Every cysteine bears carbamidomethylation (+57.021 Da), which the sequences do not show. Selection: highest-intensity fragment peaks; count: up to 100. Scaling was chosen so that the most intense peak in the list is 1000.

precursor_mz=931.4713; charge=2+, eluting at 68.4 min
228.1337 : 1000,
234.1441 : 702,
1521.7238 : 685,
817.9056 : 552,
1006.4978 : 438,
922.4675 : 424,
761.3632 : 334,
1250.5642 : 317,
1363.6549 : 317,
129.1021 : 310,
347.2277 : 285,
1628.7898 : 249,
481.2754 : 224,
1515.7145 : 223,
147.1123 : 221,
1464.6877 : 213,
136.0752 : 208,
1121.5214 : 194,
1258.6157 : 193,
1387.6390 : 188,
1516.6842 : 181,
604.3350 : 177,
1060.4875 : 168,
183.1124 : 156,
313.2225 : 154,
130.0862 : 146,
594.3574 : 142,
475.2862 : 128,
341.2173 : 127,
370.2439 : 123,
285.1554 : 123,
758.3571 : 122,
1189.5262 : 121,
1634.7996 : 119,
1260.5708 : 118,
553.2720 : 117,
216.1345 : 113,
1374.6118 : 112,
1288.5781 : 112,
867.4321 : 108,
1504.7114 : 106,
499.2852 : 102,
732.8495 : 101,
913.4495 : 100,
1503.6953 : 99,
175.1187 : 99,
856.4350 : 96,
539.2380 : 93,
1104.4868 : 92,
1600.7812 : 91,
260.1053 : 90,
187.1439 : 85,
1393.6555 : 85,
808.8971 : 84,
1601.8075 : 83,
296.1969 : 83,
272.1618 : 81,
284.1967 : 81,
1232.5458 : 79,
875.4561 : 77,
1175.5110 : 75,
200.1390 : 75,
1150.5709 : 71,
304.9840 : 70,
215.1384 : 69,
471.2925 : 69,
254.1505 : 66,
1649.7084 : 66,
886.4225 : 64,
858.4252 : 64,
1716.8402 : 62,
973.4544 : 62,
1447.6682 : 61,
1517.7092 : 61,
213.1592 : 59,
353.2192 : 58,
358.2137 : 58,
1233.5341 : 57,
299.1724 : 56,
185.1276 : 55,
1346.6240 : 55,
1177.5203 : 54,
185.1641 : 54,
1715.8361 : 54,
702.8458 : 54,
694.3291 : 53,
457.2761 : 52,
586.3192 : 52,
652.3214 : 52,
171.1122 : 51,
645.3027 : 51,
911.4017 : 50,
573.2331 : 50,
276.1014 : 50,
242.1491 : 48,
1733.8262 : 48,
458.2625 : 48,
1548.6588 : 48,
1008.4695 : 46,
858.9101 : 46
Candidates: {"AGVLGTLEDMRDEQLSK": "near certain"}
Modifications: none | Formula: C77H132N22O29S | Theoretical neutral mass: 1860.9251 Da | Precursor mass error: +1.6 ppm | Explained intensity: 74% | Bonds covered: 14 of 16 | Neutral mass: 1860.928 Da | Order not fixed by the main ion series: A1-G2, R11-D12
What each peak is:
- 228.1337: b3
- 234.1441: y2
- 1521.7238: y13
- 817.9056: y14 2+
- 1006.4978: y8
- 922.4675: prec-H2O 2+
- 761.3632: y13 2+
- 1250.5642: y10
- 1363.6549: y11
- 129.1021: y1-H2O
- 347.2277: y3
- 1628.7898: b15
- 481.2754: b6-H2O
- 1515.7145: b14
- 147.1123: y1
- 1464.6877: y12
- 1121.5214: y9
- 1258.6157: b12
- 1387.6390: b13
- 604.3350: y5
- 313.2225: a4
- 130.0862: y1-NH3
- 594.3574: b7-H2O
- 475.2862: y4
- 341.2173: b4
- 758.3571: b14 2+
- 1634.7996: y14
- 216.1345: y2-H2O
- 867.4321: y15 2+
- 1504.7114: y13-H2O isotope
- 499.2852: b6
- 732.8495: y12 2+
- 1503.6953: y13-H2O
- 856.4350: b9
- 1104.4868: y9-NH3
- 187.1439: TL-CO internal
- 808.8971: y14-H2O 2+
- 272.1618: LGT internal
- 1232.5458: y10-H2O
- 875.4561: y7
- 200.1390: a3
- 215.1384: TL internal
- 471.2925: a6
- 254.1505: LGT-H2O internal
- 858.4252: b16 2+
- 1716.8402: y15-NH3
- 1447.6682: y12-NH3
- 213.1592: VL internal
- 1233.5341: y10-NH3
- 1346.6240: y11-NH3
- 185.1641: VL-CO internal
- 1715.8361: b16
- 694.3291: b13 2+
- 457.2761: y4-H2O
- 586.3192: y5-H2O
- 171.1122: LG internal
- 242.1491: QL internal
- 458.2625: y4-NH3

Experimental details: Peptides were produced with trypsin as the protease. Instrument = Q Exactive HF-X; fragmentation = HCD.